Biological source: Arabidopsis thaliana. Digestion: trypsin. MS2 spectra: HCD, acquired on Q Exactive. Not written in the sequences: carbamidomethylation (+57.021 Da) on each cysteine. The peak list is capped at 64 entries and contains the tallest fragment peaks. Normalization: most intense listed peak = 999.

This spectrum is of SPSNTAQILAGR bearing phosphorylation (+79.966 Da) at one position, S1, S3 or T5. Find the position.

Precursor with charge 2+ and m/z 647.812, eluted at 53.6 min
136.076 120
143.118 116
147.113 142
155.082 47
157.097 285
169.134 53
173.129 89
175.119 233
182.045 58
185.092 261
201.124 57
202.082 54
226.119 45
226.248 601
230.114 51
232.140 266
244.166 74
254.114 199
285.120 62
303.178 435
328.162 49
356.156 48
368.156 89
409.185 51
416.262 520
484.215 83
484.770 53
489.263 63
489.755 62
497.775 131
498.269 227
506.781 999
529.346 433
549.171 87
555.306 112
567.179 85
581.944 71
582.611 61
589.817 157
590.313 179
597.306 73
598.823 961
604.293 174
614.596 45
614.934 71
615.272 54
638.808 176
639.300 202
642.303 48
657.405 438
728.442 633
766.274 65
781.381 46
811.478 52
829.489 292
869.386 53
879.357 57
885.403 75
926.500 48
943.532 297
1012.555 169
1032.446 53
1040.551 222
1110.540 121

The peptide is SPS[+79.9663]NTAQILAGR, with the modification on S3. A modification at S3 accounts for b2 at 185.092, y11^2 at 604.293 and y10 at 1110.540, whereas one at S1 does not. Supporting ion data: y8 at 829.489 and y9 at 943.532. Fit: S3, not T5.

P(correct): 0.99
What each peak is: 157.10 a2; 175.12 y1; 185.09 b2; 232.14 y2; 254.11 b3-H3PO4; 303.18 y3; 368.16 b4-H3PO4; 416.26 y4; 506.78 y10-H3PO4^2; 529.35 y5; 549.17 b5-H2O; 555.31 y11-H3PO4^2; 567.18 b5; 598.82 parent-H3PO4^2; 604.29 y11^2; 638.81 parent-H2O^2; 639.30 parent-NH3^2; 657.41 y6; 728.44 y7; 766.27 b7; 781.38 b8-H3PO4; 811.48 y8-H2O; 829.49 y8; 879.36 b8; 926.50 y9-NH3; 943.53 y9; 1012.56 y10-H3PO4; 1110.54 y10